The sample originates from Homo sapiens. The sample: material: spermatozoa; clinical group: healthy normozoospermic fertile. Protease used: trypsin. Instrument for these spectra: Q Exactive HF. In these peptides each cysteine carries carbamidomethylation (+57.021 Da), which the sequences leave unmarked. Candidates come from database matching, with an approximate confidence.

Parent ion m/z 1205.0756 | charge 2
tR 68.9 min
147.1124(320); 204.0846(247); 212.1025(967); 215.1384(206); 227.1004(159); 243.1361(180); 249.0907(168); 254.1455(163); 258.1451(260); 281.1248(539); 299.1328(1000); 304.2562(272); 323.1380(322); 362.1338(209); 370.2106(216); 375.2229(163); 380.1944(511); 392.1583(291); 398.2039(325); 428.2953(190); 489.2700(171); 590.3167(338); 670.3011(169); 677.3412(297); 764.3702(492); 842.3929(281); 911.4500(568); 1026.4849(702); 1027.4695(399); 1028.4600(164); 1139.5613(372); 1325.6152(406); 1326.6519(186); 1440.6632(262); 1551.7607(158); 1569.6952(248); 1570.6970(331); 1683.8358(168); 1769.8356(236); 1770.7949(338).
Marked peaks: y1 at 147.1124, y3 at 375.2229, y4 at 489.2700, y5 at 590.3167, y6 at 677.3412, y7 at 764.3702, y8 at 911.4500, y9 at 1026.4849, y10 at 1139.5613, y11 at 1325.6152, y12 at 1440.6632, y13 at 1569.6952, y15 at 1769.8356, b2 at 243.1361, y2-18 at 258.1451, a2 at 215.1384, PN internal at 212.1025, PNS-18 internal at 281.1248, PNS internal at 299.1328, PNSV internal at 398.2039, y13 M+1 at 1570.6970
Candidate: IEPNSVSLEDWLDFSSTNVEK (prob. 0.99)
Modifications: none
Molecular formula: C106H161N25O39
Monoisotopic mass: 2408.1384 Da
Precursor error: -0.7 ppm
Bonds covered: 14 of 20
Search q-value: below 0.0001
Measured neutral mass: 2408.137 Da
Stretches of unproven order: I1-E2, P3-V6, S7-L8, V19-E20